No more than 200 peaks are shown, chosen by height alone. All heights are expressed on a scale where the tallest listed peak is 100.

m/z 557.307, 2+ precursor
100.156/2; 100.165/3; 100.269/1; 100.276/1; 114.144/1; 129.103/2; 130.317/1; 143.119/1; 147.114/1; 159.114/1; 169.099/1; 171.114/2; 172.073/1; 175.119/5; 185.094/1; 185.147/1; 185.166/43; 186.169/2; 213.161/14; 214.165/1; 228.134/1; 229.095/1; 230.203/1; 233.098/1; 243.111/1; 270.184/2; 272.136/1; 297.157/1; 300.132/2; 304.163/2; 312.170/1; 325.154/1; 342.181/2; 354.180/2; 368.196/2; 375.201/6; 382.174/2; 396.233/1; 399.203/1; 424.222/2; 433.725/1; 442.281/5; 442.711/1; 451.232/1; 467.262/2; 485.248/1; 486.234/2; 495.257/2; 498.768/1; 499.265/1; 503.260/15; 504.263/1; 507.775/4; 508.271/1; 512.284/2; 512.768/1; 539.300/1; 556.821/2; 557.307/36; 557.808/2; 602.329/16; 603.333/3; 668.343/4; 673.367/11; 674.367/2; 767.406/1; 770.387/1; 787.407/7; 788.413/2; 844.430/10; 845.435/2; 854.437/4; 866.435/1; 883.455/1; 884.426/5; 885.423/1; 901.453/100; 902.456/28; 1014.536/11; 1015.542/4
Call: VLGGNAVQAER
Conf.: 99%
Mods: none | Chemical formula: C46H80N16O16 | Monoisotopic mass: 1112.5938 Da | Matched intensity: 87% | Bonds covered: 10 of 10 | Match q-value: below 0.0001 | Source protein: UPF0597 protein DVU_0440 (DVU_0440, Q72EX8) | Protein's organism: Nitratidesulfovibrio vulgaris | Residues the ladder does not order: none
Labelled peaks:
  175.119 y1
  304.163 y2
  375.201 y3
  503.260 y4
  602.329 y5
  673.367 y6
  787.407 y7
  844.430 y8
  901.453 y9
  451.232 y9++
  1014.536 y10
  507.775 y10++
  213.161 b2
  270.184 b3
  512.284 b6
  485.248 y4-H2O
  486.234 y4-NH3
  770.387 y7-NH3
  884.426 y9-NH3
  442.711 y9-NH3++
  498.768 y10-H2O++
  499.265 y10-NH3++
  424.222 b5-NH3
  495.257 b6-NH3
  185.166 a2
  557.307 p++
  143.119 internal LG-CO
  171.114 internal LG
  172.073 internal GN
  228.134 internal VQ
  229.095 internal GGN
  243.111 internal GNA
  300.132 internal GGNA
  342.181 internal LGGN
  186.169 a2 M+1
  214.165 b2 M+1
  504.263 y4 M+1
  557.808 p++ M+1
  603.333 y5 M+1
  674.367 y6 M+1
  788.413 y7 M+1
  845.435 y8 M+1
  885.423 y9-NH3 M+1
  902.456 y9 M+1
  1015.542 y10 M+1

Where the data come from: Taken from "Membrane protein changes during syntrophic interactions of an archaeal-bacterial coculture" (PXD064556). The study covers Nitratidesulfovibrio vulgaris str. Hildenborough and Methanococcus maripaludis S2. Recorded for this sample: material: whole cells; medium: CCMA medium, anaerobic, 37 °C; time: stationary phase. The digestion used trypsin. MS2 spectra: HCD, acquired on Orbitrap Exploris 480.